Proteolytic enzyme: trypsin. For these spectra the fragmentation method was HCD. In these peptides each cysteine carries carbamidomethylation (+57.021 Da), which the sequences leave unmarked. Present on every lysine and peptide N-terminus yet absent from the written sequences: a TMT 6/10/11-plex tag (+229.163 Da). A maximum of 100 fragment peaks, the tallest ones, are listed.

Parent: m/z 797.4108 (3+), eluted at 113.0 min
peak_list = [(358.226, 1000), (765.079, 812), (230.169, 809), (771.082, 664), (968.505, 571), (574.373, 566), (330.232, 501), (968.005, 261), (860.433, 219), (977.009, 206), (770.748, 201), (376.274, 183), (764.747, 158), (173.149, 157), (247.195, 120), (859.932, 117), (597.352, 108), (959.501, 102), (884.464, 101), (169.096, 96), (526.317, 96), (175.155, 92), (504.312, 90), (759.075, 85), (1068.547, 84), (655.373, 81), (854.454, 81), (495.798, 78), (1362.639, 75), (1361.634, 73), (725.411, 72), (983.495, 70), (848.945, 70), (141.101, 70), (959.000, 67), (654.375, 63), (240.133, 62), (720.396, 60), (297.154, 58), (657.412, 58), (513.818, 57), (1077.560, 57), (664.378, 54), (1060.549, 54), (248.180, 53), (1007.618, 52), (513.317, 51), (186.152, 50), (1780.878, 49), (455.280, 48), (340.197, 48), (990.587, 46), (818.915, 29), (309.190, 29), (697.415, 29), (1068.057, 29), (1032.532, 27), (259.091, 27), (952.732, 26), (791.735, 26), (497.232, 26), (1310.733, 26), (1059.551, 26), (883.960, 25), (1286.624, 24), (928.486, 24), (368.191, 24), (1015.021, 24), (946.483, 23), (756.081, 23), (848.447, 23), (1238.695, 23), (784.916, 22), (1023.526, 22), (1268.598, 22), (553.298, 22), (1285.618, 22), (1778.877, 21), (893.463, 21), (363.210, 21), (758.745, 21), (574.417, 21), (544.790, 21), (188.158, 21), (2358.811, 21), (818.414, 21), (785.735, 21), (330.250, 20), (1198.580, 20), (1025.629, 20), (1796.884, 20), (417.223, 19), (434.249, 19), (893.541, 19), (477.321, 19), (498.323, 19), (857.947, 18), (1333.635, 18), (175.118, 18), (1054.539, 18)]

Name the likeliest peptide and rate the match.
1. QPAAGAEEAGSSPPRT[Phospho]PTK (very high)

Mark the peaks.
y1 376.27 | y2 477.32 | y3 574.37 | y7^2 553.30 | b1 358.23 | b2 455.28 | b3 526.32 | b4 597.35 | b5 654.38 | b6 725.41 | b7 854.45 | b8 983.50 | b9 1054.54 | b11 1198.58 | b12 1285.62 | b15^2 818.41 | y4-H3PO4 657.41 | y7-H3PO4 1007.62 | y7-H3PO4^2 504.31 | y7-NH3^2 544.79 | y10-H3PO4 1238.70 | y11-H3PO4^2 655.37 | y15-H3PO4^2 848.45 | y16-H3PO4^2 883.96 | y18-H3PO4^2 968.01 | b12-NH3 1268.60 | b16-H3PO4^2 859.93 | a1 330.23 | a3 498.32 | a6 697.42 | precursor-H3PO4^3 764.75 | precursor-NH3^3 791.74 | internal PAA 240.13 | internal PAAG 297.15 | internal PAAGA 368.19 | internal PAAGAE 497.23 | cleaved tag 230.17 | b15^2 iso1 818.92 | b16-H3PO4^2 iso1 860.43 | y18-H3PO4^2 iso1 968.51 | b12 iso1 1286.62

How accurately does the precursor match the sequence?
Calculated m/z: 797.4088; error: +2.6 ppm.

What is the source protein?
Flagellar associated protein (CHLRE_12g497450v5, A0A2K3D3H6), residues 485 to 503.